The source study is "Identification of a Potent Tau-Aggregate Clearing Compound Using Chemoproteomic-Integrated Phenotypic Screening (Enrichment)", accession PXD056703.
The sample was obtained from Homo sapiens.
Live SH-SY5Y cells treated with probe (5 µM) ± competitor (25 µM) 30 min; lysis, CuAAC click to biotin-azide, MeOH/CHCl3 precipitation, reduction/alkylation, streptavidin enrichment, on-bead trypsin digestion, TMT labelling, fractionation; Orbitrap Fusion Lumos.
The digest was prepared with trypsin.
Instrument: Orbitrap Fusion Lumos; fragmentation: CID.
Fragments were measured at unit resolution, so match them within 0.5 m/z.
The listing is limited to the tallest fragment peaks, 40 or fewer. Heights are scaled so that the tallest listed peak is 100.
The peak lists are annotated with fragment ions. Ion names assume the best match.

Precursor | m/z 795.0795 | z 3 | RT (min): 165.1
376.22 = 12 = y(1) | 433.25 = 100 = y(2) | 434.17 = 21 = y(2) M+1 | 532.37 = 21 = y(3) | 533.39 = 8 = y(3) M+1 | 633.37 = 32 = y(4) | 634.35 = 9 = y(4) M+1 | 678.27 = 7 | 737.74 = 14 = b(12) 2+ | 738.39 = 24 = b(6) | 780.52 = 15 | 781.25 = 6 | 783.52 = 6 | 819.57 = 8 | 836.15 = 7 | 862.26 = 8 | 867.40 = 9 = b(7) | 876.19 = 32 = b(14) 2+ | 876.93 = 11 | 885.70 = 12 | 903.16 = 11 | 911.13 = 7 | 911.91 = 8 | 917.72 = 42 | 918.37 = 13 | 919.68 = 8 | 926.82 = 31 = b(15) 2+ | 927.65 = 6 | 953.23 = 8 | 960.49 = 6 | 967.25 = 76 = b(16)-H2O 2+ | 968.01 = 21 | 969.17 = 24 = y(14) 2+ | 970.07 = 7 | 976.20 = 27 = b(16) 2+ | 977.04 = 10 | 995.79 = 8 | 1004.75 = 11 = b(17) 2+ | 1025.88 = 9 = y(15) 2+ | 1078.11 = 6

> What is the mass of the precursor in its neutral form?
2382.217 Da, from (m/z − 1.00728) × 3.

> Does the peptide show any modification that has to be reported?
Yes. Present: carbamidomethylation on C5 and a TMT 6/10/11-plex tag on K18.

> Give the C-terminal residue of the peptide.
Lysine, written K.

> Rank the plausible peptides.
YGIIC(+57.02)MEDLIHEIYTVGK(+229.16) 99%

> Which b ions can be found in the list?
b6, b7, b12, b14, b15, b16 and b17.

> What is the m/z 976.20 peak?
The peak at m/z 976.20 is assigned to b(16) 2+, which represents the first 16 residues (YGIICMEDLIHEIYTV), charge 2+.

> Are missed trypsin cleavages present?
There are none.

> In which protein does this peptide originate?
Large ribosomal subunit protein uL30 (RPL7, P18124), residues 182 to 199.